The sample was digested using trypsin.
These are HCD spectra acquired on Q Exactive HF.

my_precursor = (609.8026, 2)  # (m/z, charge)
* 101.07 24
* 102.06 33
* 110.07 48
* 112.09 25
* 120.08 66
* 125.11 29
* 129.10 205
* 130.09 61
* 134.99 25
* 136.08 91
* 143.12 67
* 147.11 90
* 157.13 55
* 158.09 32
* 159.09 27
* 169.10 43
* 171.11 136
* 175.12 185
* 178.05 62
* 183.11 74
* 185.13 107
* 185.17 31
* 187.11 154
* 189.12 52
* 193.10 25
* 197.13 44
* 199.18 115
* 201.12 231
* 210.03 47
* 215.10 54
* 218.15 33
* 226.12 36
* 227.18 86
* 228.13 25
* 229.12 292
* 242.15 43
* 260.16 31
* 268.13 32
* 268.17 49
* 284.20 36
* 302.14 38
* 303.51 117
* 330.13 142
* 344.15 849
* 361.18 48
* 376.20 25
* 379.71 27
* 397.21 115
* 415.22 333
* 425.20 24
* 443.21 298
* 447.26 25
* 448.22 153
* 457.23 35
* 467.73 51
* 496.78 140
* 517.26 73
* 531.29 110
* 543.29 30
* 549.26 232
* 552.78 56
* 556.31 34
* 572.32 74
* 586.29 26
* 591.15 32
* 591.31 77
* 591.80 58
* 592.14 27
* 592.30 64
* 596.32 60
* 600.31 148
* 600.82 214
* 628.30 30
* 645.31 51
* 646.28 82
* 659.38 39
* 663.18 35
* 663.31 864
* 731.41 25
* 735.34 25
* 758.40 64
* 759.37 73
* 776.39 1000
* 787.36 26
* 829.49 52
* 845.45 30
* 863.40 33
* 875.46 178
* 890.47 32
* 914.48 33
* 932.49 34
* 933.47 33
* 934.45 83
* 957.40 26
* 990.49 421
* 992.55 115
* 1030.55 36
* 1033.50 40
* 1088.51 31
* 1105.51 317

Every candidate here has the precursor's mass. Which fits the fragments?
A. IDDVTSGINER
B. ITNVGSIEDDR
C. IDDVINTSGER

The answer is C, IDDVINTSGER.

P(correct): 99%
Marked peaks: 102.06 = imm E, 112.09 = imm R-17, 158.09 = y1-17, 175.12 = y1, 187.11 = int. DV-28, 201.12 = a2, 215.10 = int. DV, 228.13 = int. IN, 229.12 = b2, 330.13 = int. DDV, 344.15 = b3, 361.18 = y3, 415.22 = a4, 425.20 = b4-18, 443.21 = b4, 448.22 = y4, 549.26 = y5, 646.28 = y6-17, 663.31 = y6, 759.37 = y7-17, 776.39 = y7, 875.46 = y8, 990.49 = y9, 1105.51 = y10